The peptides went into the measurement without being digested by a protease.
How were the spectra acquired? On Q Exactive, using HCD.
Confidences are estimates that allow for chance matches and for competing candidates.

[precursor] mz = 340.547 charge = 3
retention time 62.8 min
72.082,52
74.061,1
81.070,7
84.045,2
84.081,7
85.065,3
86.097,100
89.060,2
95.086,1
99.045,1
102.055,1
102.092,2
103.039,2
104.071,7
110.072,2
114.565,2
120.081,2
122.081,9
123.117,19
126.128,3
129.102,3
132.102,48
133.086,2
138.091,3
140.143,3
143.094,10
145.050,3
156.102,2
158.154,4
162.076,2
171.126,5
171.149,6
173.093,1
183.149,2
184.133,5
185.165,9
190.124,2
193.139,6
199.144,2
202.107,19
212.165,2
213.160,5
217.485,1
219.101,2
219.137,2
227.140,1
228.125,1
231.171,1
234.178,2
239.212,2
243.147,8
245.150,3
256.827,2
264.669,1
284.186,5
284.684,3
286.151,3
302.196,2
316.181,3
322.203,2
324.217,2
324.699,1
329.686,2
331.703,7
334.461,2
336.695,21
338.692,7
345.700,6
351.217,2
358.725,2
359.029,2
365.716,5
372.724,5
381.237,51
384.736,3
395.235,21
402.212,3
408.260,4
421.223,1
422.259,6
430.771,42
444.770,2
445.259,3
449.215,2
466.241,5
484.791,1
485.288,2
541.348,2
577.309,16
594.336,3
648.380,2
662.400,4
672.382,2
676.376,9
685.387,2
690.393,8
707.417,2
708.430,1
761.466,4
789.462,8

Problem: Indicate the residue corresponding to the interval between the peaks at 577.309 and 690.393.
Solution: The gap equals 113.084 and corresponds to leucine or isoleucine (L/I), which has a residue mass of 113.084.

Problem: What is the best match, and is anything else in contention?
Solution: REYKLVVL [high]

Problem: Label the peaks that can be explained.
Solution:
ion	m/z
immonium L/I	86.097
immonium V	72.082
y1	132.102
b6^2	395.235
b5-18^2	336.695
b4	577.309
b5	690.393
b6	789.462
immonium K-17	84.081
internal VV-28	171.149
b5^2	345.700
y2-18	213.160
a6	761.466
a5	662.400
b2	286.151
b5-18	672.382
immonium E-18	84.045
b3	449.215
b7^2	444.770
internal VV	199.144
y2	231.171
immonium E	102.055
a3	421.223